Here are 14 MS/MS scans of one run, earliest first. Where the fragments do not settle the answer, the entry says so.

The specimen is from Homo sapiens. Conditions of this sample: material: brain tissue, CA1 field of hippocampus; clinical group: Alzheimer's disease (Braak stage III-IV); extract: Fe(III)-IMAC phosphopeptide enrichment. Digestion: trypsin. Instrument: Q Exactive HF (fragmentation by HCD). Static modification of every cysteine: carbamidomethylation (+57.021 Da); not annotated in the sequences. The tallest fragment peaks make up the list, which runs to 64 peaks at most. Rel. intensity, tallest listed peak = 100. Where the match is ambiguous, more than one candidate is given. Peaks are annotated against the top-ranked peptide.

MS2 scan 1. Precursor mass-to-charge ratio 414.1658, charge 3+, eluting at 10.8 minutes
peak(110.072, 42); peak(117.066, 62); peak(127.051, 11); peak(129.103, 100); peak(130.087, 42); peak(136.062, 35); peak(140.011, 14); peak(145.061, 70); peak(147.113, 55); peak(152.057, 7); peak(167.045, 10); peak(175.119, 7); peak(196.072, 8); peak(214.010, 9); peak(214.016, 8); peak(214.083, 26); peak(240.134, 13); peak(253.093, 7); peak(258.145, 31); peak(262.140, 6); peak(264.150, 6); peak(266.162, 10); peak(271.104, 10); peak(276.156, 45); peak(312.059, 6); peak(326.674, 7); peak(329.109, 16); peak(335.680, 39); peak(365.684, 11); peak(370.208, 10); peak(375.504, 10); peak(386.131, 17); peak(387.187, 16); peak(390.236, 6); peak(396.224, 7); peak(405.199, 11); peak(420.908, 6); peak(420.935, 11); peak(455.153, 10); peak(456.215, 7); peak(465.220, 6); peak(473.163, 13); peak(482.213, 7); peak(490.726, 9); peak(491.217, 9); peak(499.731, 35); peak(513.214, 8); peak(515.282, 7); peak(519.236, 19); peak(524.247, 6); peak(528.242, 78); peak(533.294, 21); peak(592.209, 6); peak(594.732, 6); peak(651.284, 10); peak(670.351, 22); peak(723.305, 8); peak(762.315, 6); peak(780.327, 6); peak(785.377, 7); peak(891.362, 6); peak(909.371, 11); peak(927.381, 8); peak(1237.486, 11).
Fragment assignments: 147.113 y1 +K; 276.156 y2 +E; 405.199 y3 +E; 533.294 y4 +K; 670.351 y5 +H; 335.680 y5++; 785.377 y6 +D; 465.220 y8++ +GS; 145.061 b2 +SG; 312.059 b3 +S[+79.9663]; 129.103 y1-H2O; 130.087 y1-NH3; 258.145 y2-H2O; 387.187 y3-H2O; 515.282 y4-H2O; 326.674 y5-H2O++; 456.215 y8-H2O++; 499.731 y9-H3PO4++; 528.242 y10-H3PO4++; 127.051 b2-H2O; 214.083 b3-H3PO4; 271.104 b4-H3PO4; 473.163 b6-H3PO4; 117.066 a2; 253.093 internal-DH; 266.162 internal-HK; 524.247 internal-HKEE; 110.072 imm. H
Best candidate: SGS[+79.9663]GSDHKEEK (good, 90%); else SGSGS[+79.9663]DHKEEK (speculative, 10%)
Localization is not certain.
Monoisotopic mass: 1239.4769 Da; Mass error: -1.1 ppm; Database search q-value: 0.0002; Measured neutral mass: 1239.476 Da

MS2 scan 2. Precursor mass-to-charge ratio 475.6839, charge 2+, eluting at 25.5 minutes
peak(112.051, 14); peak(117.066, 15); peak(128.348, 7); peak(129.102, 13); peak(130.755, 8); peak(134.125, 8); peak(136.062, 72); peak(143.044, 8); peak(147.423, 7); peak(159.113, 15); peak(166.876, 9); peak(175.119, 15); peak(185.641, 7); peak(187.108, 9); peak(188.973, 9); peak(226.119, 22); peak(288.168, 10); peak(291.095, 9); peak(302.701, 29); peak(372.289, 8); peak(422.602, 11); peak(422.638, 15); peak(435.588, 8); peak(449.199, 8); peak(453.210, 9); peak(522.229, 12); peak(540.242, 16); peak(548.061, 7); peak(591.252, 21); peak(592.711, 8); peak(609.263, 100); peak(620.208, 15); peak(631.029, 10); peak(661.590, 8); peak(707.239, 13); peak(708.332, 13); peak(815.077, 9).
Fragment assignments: 175.119 y1 +R; 453.210 y3 +YD; 620.208 y4 +S[+79.9663]; 707.239 y5 +S; 522.229 y4-H3PO4; 609.263 y5-H3PO4; 708.332 y6-H3PO4; 226.119 b3-H2O; 117.066 a2
Best candidate: GSVSS[+79.9663]YDR (good, 90%); else GSVS[+79.9663]SYDR (speculative, 5%)
Localization is not certain.
Monoisotopic mass: 949.3542 Da; Mass error: -1.0 ppm; Measured neutral mass: 949.353 Da

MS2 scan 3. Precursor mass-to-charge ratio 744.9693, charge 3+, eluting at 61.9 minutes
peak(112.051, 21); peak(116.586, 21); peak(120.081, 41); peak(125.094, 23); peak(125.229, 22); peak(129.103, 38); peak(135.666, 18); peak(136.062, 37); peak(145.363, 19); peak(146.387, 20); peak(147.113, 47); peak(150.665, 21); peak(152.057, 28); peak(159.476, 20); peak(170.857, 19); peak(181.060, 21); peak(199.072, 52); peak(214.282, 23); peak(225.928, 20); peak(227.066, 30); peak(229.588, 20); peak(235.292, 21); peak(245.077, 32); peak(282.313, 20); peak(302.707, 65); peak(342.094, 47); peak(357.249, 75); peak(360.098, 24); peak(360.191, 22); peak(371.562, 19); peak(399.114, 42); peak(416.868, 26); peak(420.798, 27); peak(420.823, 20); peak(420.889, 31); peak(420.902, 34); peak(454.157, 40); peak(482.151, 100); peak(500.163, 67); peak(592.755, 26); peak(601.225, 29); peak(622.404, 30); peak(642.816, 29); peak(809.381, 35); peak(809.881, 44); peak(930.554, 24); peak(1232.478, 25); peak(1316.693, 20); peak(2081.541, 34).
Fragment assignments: 147.113 y1 +K; 357.249 y3 +PL; 622.404 y5 +HK; 245.077 b2 +ED; 129.103 y1-H2O; 642.816 y11-H3PO4++; 809.381 y14-H3PO4++; 227.066 b2-H2O; 342.094 b3-H2O; 399.114 b4-H2O; 500.163 b5-H2O; 120.081 imm. F; 809.881 y14-H3PO4++ 13C
Best candidate: EDDGTFGEYS[+79.9663]DAEDHKPLK (good, 90%)
Monoisotopic mass: 2231.8896 Da; Mass error: -1.6 ppm; Measured neutral mass: 2231.886 Da

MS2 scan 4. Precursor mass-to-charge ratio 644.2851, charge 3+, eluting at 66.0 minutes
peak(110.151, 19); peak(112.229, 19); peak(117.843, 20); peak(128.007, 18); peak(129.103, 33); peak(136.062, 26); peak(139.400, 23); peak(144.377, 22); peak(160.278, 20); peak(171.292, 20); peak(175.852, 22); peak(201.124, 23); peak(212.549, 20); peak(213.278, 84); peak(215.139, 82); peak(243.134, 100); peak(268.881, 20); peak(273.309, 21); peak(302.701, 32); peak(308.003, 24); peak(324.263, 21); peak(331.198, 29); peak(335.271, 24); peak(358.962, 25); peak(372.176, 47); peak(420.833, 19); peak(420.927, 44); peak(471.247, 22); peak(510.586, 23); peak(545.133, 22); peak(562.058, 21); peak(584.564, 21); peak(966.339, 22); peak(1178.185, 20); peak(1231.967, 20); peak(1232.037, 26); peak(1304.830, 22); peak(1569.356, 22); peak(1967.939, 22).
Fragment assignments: 331.198 y3 +PSK; 243.134 b2 +IE; 372.176 b3 +E; 471.247 b4 +V; 129.103 y1-H2O; 215.139 a2
Best candidate: IEEVLSPEGS[+79.9663]PSKS[+79.9663]PSK (speculative, 35%); else IEEVLS[+79.9663]PEGSPSKS[+79.9663]PSK (speculative, 20%); else IEEVLS[+79.9663]PEGS[+79.9663]PSKSPSK (speculative, 10%); else IEEVLSPEGSPS[+79.9663]KS[+79.9663]PSK (speculative, 10%); else anything else (speculative, 25%)
Localization is not certain.
Measured neutral mass: 1929.833 Da

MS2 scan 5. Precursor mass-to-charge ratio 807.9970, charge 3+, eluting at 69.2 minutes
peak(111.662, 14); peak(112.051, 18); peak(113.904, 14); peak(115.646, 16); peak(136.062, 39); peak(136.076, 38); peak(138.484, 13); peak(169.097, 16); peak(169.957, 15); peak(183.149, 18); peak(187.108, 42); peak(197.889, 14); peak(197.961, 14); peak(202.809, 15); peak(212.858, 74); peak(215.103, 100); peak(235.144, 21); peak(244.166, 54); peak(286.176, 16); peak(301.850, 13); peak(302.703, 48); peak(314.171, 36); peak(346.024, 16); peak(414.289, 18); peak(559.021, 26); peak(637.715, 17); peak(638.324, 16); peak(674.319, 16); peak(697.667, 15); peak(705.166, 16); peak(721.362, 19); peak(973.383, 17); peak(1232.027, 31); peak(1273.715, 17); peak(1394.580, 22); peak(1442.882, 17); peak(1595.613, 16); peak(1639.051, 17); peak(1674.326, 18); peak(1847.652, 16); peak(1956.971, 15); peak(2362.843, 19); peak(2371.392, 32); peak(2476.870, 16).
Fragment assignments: 244.166 y2 +PK; 187.108 y3++ +E; 638.324 y5 +QH; 1394.580 y11; 973.383 y16++; 215.103 b2 +VD; 314.171 b3 +V; 721.362 y6-H3PO4; 286.176 a3; 136.076 imm. Y
Best candidate: VDVYDEGSYTCSVQT[+79.9663]QHEPK (fair, 70%); else VDVYDEGSYTCS[+79.9663]VQTQHEPK (speculative, 15%); else anything else (speculative, 15%)
Localization is not certain.
Measured neutral mass: 2420.969 Da

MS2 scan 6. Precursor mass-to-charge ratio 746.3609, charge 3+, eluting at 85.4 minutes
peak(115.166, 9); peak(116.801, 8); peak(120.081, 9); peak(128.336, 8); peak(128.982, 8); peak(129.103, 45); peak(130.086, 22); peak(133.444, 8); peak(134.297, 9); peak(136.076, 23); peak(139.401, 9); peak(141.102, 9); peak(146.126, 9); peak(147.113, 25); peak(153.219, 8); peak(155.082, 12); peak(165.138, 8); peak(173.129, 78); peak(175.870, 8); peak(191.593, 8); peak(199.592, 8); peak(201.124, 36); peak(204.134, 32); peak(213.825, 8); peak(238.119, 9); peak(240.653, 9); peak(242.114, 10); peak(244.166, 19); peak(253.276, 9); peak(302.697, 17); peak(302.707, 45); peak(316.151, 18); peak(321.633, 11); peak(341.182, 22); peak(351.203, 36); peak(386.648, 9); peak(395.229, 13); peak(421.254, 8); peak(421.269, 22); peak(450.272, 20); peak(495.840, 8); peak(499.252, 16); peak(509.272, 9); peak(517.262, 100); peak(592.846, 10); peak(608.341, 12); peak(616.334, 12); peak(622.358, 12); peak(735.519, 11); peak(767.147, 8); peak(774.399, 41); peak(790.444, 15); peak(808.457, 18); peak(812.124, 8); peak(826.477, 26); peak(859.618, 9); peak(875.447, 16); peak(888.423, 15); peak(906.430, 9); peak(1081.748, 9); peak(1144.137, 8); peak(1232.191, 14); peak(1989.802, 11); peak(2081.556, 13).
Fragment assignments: 147.113 y1 +K; 517.262 y5; 616.334 y6 +V; 774.399 y8 +GT; 875.447 y9 +T; 201.124 b2 +TV; 906.430 b9; 129.103 y1-H2O; 130.086 y1-NH3; 499.252 y5-H2O; 341.182 b4-H3PO4; 622.358 b7-H3PO4; 808.457 b9-H3PO4; 888.423 b9-H2O; 173.129 a2; 242.114 internal-PGS
Best candidate: TVGT[+79.9663]PIASVPGSTNTGTVPGSEK (fair, 80%); else anything else (speculative, 20%)
Measured neutral mass: 2236.061 Da

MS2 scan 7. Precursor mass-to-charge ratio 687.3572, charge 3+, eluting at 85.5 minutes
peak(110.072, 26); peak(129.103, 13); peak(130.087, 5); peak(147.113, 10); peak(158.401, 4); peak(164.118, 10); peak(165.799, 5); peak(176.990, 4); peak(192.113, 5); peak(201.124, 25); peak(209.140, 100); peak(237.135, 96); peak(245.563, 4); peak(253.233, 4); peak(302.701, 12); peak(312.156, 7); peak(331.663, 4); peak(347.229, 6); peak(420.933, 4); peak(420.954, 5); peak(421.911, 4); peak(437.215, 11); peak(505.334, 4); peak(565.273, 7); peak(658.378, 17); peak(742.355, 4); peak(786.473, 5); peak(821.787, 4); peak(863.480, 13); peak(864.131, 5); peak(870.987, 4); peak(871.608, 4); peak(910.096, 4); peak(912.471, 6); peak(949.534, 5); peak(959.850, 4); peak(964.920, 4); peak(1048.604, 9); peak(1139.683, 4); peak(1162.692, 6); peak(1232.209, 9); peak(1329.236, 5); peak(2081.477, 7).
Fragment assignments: 147.113 y1 +K; 347.229 y3 +LS; 658.378 y6 +PVD; 786.473 y7 +K; 949.534 y8 +Y; 1048.604 y9 +V; 912.471 y17++; 237.135 b2 +HV; 129.103 y1-H2O; 130.087 y1-NH3; 863.480 y17-H3PO4++; 209.140 a2; 201.124 internal-LS; 312.156 internal-PVD; 110.072 imm. H
Best candidate: HVPGGGS[+79.9663]VQIVYKPVDLSK (good, 90%)
Monoisotopic mass: 2059.0503 Da; Mass error: -0.3 ppm; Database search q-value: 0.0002; Measured neutral mass: 2059.050 Da

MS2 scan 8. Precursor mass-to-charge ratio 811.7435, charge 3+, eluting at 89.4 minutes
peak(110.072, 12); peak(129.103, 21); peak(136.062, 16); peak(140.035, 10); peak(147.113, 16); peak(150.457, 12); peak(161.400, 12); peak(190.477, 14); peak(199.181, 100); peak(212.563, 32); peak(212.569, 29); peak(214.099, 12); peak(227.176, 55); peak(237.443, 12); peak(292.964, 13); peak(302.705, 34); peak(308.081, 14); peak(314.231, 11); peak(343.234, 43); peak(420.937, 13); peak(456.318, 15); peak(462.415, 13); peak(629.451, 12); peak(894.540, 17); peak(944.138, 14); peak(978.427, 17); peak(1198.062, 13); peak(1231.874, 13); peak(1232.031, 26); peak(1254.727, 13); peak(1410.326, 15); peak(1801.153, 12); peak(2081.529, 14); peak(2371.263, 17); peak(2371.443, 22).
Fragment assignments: 147.113 y1 +K; 343.234 y3 +PV; 456.318 y4 +L; 894.540 y8; 227.176 b2 +LL; 129.103 y1-H2O; 199.181 a2; 110.072 imm. H
Best candidate: LLESQEPAHAQPAS[+79.9663]PQNVLPVK (tentative, 60%); else anything else (tentative, 40%)
Measured neutral mass: 2432.209 Da

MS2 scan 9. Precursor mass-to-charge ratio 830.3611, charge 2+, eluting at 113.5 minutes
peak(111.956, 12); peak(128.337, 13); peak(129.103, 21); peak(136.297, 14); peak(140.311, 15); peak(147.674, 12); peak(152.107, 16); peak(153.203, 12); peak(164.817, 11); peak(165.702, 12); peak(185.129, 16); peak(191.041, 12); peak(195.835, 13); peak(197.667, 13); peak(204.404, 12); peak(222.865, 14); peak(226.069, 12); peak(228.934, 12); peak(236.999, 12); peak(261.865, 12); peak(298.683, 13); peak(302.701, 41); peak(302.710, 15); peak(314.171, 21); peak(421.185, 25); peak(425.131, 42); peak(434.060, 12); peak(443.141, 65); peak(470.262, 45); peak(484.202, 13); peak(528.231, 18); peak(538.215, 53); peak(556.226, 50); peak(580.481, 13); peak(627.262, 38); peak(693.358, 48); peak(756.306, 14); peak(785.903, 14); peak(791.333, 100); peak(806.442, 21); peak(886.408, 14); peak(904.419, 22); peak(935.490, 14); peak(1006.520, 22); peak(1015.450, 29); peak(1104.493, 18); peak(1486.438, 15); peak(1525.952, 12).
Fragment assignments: 470.262 y4; 791.333 y7 +PGS[+79.9663]; 904.419 y8 +L; 1104.493 y10 +AE; 443.141 b4; 556.226 b5 +L; 627.262 b6 +A; 756.306 b7 +E; 129.103 y1-H2O; 693.358 y7-H3PO4; 806.442 y8-H3PO4; 886.408 y8-H2O; 935.490 y9-H3PO4; 1015.450 y9-H2O; 1006.520 y10-H3PO4; 425.131 b4-H2O; 538.215 b5-H2O; 528.231 a5; 185.129 internal-LA; 314.171 internal-LAE
Best candidate: [-17.0265]-QDDTLAELPGS[+79.9663]PPEK (good, 90%)
Monoisotopic mass: 1658.7077 Da; Mass error: -0.0 ppm; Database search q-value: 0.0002; Measured neutral mass: 1658.708 Da

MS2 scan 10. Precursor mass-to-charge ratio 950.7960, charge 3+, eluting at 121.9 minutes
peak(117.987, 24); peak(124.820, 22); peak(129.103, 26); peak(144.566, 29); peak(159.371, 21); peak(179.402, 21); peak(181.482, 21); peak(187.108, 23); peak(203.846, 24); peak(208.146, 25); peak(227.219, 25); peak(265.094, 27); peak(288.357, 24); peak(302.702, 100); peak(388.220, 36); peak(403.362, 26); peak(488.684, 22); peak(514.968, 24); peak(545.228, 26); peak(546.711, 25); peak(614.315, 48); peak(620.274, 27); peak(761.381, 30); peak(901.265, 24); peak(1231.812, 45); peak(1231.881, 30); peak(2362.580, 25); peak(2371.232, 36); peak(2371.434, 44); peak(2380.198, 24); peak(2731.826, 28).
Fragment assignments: 388.220 y4; 614.315 y6 +PE; 761.381 y7 +F; 129.103 y1-H2O
Best candidate: KVVGS[+79.9663]MPTAGSAGSVPENLNLFPEPGSK (speculative, 25%); else KVVGSMPTAGSAGS[+79.9663]VPENLNLFPEPGSK (speculative, 20%); else KVVGSMPTAGS[+79.9663]AGSVPENLNLFPEPGSK (speculative, 10%); else KVVGSMPT[+79.9663]AGSAGSVPENLNLFPEPGSK (speculative, 5%); else anything else (tentative, 40%)
Localization is not certain.
Measured neutral mass: 2849.366 Da

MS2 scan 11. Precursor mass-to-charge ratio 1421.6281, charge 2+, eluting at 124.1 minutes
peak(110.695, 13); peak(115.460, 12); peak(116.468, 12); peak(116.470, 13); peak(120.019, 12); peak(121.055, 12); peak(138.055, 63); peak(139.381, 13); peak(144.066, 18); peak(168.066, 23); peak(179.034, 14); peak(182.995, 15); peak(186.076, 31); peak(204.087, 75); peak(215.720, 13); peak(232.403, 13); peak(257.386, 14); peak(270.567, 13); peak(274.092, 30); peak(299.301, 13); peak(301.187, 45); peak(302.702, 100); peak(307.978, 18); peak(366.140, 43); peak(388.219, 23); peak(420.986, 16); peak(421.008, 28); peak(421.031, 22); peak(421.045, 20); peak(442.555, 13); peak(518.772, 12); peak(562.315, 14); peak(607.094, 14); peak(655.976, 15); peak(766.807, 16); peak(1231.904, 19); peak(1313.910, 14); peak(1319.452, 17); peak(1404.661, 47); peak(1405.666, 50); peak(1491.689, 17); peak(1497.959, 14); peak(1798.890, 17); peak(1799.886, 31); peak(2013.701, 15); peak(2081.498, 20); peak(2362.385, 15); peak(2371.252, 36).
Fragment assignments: 301.187 y3 +PGK; 388.219 y4 +S; 1404.661 y14; 1491.689 y15 +S; 1798.890 y18 +PPL; 1405.666 y14 13C; 1799.886 y18 13C
Best candidate: AYSYFASSS[+79.9663]PPLSPSSPSESPTFSPGK (speculative, 25%); else AYSY[+79.9663]FASSSPPLSPSSPSESPTFSPGK (speculative, 15%); else AY[+79.9663]SYFASSSPPLSPSSPSESPTFSPGK (speculative, 5%); else AYSYFASS[+79.9663]SPPLSPSSPSESPTFSPGK (speculative, 5%); else anything else (tentative, 50%)
Localization is not certain.
Measured neutral mass: 2841.242 Da

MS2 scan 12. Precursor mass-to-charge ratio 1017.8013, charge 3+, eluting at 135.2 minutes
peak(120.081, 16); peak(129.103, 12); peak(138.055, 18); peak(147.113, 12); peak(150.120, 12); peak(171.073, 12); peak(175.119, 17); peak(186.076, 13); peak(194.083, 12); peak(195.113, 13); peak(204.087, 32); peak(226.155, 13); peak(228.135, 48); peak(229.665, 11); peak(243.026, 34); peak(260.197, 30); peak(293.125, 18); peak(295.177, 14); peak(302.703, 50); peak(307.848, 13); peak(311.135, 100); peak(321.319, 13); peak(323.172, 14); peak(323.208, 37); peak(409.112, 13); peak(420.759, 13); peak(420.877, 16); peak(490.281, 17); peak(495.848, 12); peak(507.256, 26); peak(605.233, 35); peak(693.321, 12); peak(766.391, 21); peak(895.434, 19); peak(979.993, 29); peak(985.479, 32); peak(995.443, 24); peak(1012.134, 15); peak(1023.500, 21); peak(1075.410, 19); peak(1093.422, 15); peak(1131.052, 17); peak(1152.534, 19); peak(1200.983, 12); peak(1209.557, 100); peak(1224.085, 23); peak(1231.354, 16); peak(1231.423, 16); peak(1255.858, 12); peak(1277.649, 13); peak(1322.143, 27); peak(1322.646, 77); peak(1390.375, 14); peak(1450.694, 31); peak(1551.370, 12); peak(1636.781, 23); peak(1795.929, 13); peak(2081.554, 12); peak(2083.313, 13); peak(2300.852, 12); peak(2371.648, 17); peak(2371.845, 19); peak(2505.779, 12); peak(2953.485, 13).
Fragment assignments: 175.119 y1 +R; 490.281 y4 +ALM; 766.391 y6 +FE; 895.434 y7 +E; 1023.500 y8 +Q; 1152.534 y9 +E; 1209.557 y10 +G; 1322.646 y11 +I; 1450.694 y12 +Q; 1636.781 y13 +W; 979.993 y16++ +PPK; 1131.052 y20++; 1224.085 y22++ +GE; 1322.143 y24++ +PV; 409.112 b4; 605.233 b6 +PV; 1093.422 b12; 311.135 b4-H3PO4; 507.256 b6-H3PO4; 693.321 b8-H3PO4; 995.443 b12-H3PO4; 1075.410 b12-H2O; 1012.134 p-NH3+++; 195.113 internal-PP; 226.155 internal-PK; 323.208 internal-PPK; 120.081 imm. F
Best candidate: S[+79.9663]PGSPVGEGTGSPPKWQIGEQEFEALMR (fair, 75%); else SPGS[+79.9663]PVGEGTGSPPKWQIGEQEFEALMR (speculative, 25%)
Localization is not certain.
Measured neutral mass: 3050.382 Da

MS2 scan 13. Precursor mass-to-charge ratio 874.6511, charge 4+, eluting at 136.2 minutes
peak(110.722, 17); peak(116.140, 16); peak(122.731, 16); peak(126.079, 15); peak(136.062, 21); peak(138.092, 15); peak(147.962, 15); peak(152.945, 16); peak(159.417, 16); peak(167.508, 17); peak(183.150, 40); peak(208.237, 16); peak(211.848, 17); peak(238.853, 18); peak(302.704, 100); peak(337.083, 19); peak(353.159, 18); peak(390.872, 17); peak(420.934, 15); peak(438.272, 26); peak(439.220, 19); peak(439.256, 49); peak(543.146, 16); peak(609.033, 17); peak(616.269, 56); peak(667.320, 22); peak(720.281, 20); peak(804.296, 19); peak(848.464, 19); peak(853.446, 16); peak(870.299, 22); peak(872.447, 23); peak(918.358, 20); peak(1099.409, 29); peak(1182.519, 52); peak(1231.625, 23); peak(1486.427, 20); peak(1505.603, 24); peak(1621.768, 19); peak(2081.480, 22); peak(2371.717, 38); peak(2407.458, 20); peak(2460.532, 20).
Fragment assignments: 616.269 y6; 870.299 y8 +SS[+79.9663]; 1099.409 y11 +ASA; 667.320 b7; 1182.519 b14
Best candidate: SPPWAGAGGTGAGDPILDPGLGLGPGQASASS[+79.9663]PDDGGR (tentative, 45%); else SPPWAGAGGTGAGDPILDPGLGLGPGQASAS[+79.9663]SPDDGGR (speculative, 15%); else anything else (tentative, 40%)
Localization is not certain.
Measured neutral mass: 3494.575 Da

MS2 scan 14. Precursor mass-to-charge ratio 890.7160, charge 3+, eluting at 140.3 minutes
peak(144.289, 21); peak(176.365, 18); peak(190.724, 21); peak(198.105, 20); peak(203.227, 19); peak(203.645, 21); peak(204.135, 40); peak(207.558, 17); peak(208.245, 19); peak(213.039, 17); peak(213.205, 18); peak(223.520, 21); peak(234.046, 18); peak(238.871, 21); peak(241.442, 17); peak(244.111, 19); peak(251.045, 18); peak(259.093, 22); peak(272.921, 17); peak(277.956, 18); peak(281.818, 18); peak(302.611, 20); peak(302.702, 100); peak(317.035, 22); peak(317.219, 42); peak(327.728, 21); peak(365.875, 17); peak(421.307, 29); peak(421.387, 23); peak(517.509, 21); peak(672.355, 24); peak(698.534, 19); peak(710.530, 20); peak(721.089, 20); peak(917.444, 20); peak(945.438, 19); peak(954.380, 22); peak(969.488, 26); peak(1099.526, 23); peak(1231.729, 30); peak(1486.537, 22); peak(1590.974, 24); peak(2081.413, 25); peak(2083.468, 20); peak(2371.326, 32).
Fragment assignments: 204.135 y2 +GK; 317.219 y3 +L; 672.355 y6 +PEE; 954.380 y8 +DS[+79.9663]; 1099.526 b10; 969.488 y9-H3PO4
Best candidate: NEDLTELLNGMDEELDS[+79.9663]PEELGK (good, 90%)
Monoisotopic mass: 2669.1303 Da; Mass error: -1.5 ppm; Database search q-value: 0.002; Measured neutral mass: 2669.126 Da